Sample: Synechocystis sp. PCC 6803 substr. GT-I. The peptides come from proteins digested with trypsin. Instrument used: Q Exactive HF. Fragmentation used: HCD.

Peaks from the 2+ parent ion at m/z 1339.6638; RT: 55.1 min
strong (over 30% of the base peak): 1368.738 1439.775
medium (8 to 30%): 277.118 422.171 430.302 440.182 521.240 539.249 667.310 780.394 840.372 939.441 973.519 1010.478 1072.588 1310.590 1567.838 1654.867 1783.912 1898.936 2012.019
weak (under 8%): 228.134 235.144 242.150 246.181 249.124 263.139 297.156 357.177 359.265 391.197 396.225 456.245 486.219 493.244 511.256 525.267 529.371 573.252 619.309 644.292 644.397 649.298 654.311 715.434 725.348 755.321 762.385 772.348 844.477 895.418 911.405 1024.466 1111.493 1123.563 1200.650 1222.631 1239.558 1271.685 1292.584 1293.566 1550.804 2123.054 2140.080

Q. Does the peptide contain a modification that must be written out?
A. No, none to report.

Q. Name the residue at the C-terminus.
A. Lysine (K)

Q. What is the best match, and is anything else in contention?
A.
  EFYVQLDESQAPAQVEEADVAIVK (99%)

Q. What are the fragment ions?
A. 228.134 internal VQ, 235.144 internal YV-CO, 242.150 internal QL, 246.181 y2+, 249.124 a2+, 263.139 internal YV, 277.118 b2+, 297.156 internal QAP, 357.177 internal QLD, 359.265 y3+, 391.197 internal YVQ, 396.225 internal PAQV, 422.171 b3-H2O+, 430.302 y4+, 440.182 b3+, 456.245 internal VQLD, 486.219 internal QLDE, 511.256 a4+, 521.240 b4-H2O+, 525.267 internal PAQVE, 529.371 y5+, 539.249 b4+, 644.397 y6+, 649.298 b5-H2O+, 654.311 internal PAQVEE, 667.310 b5+, 715.434 y7+, 762.385 b6-H2O+, 780.394 b6+, 844.477 y8+, 895.418 b7+, 973.519 y9+, 1024.466 b8+, 1072.588 y10+, 1111.493 b9+, 1200.650 y11+, 1239.558 b10+, 1271.685 y12+, 1292.584 b11-H2O+, 1293.566 b11-NH3+, 1310.590 b11+, 1368.738 y13+, 1439.775 y14+, 1550.804 y15-NH3+, 1567.838 y15+, 1654.867 y16+, 1783.912 y17+, 1898.936 y18+, 2012.019 y19+, 2123.054 y20-NH3+, 2140.080 y20+

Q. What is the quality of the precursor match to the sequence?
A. Expected m/z 1339.6634; deviation +0.3 ppm.